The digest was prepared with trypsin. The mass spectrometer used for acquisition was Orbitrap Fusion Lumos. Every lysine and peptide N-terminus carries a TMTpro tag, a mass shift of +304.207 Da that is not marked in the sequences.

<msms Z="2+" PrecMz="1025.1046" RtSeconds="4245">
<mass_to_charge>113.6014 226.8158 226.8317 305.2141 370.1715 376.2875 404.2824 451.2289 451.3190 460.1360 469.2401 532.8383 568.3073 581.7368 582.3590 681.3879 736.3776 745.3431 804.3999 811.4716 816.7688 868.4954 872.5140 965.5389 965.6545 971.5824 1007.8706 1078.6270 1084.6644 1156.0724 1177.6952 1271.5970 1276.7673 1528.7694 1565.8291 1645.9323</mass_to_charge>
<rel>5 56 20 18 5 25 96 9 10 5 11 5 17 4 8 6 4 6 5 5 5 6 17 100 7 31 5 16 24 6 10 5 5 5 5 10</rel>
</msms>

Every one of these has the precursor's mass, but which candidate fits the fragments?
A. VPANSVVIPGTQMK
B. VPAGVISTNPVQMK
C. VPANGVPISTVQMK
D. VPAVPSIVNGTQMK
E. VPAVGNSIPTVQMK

A, VPANSVVIPGTQMK. Matching the b and y ions to the spectrum gives 13 for A, 4 for B, 4 for C, 6 for D and 4 for E.

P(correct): 0.99
Peak identities:
451.32	y1
582.36	y2
811.47	y4
868.50	y5
965.54	y6
1078.63	y7
1177.70	y8
1276.77	y9
1645.93	y13
404.28	b1
872.51	b6
971.58	b7
1084.66	b8
376.29	a1
370.17	int. PANS
469.24	int. PANSV
568.31	int. PANSVV
305.21	whole tag